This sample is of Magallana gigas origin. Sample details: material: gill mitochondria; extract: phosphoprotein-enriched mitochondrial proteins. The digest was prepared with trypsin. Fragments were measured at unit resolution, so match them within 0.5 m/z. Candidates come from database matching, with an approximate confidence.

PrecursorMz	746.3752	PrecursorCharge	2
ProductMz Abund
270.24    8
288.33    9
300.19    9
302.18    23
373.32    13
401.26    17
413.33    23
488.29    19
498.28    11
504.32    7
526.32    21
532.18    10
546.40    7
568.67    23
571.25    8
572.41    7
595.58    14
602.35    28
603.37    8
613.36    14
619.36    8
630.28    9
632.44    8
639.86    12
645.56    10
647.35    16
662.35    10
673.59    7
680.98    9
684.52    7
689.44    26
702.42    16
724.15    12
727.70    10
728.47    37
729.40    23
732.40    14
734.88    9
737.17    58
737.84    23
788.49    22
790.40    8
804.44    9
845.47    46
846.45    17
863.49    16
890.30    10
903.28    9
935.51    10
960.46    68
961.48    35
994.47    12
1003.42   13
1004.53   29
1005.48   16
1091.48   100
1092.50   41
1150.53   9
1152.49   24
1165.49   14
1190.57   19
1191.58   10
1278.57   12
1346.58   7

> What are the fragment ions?
y2 = 288.33, y4 = 488.29, y5 = 602.35, y6 = 788.49, y7 = 845.47, y8 = 960.46, y9++ = 546.40, y10 = 1190.57, y12++ = 680.98, b3 = 302.18, b5 = 532.18, b6 = 647.35, b8 = 890.30, b9 = 1004.53, y2-H2O = 270.24, a4 = 373.32, a5 = 504.32, b4 or y3 = 401.26, y9 or b10 = 1091.48, parent-H2O++ = 737.17, y5 isotope = 603.37, y7 isotope = 846.45, y8 isotope = 961.48, b9 isotope = 1005.48, y10 isotope = 1191.58

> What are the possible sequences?
MGLVMDGWNSLIR (prob. 0.99)

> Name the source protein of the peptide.
Phosphatidylinositol-3-phosphatase SAC1 (CGI_10020097, K1QAG7), residues 466 to 478; the same sequence is also encoded elsewhere (other genes: 2).

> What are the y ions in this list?
y2, y4, y5, y6, y7, y8, y9, y10 and y12.